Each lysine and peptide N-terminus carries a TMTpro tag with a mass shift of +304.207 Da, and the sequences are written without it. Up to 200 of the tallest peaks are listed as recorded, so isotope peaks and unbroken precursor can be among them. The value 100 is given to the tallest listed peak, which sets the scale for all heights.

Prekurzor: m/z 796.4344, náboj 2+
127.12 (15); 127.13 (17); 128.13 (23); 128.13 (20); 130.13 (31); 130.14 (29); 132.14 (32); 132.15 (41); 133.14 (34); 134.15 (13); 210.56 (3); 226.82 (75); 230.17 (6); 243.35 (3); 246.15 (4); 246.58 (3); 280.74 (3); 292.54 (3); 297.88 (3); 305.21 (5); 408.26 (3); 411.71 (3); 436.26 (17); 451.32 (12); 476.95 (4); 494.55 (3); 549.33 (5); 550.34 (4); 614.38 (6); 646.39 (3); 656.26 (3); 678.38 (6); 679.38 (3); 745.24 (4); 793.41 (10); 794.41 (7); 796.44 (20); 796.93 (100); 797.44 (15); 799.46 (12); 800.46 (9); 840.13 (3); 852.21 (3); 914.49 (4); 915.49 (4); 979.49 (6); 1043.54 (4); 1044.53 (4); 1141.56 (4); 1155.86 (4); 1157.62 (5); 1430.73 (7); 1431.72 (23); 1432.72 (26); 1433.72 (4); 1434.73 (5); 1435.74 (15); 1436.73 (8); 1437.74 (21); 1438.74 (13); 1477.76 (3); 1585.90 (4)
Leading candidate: MIEN(+0.98)GQYK
Probability: 0.99
Share of listed intensity explained: 49%
Backbone bonds with an ion: 6 of 7
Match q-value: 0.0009
Protein's organism: Bdellovibrio bacteriovorus
Order taken from the database: G5-Q6
Ions assigned:
127.12 → tag reporter
127.13 → tag reporter
128.13 → tag reporter
128.13 → tag reporter
130.13 → tag reporter
130.14 → tag reporter
132.14 → tag reporter
132.15 → tag reporter
133.14 → tag reporter
134.15 → tag reporter
305.21 → tag ion
408.26 → a1
436.26 → b1
451.32 → y1
549.33 → b2
614.38 → y2
678.38 → b3
679.38 → b3 iso1
793.41 → b4
794.41 → b4 iso1
796.44 → precursor^2
799.46 → y4
800.46 → y4 iso1
914.49 → y5
1043.54 → y6
1141.56 → b7

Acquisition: The enzyme used for digestion was trypsin. The spectra were recorded on Orbitrap Fusion Lumos.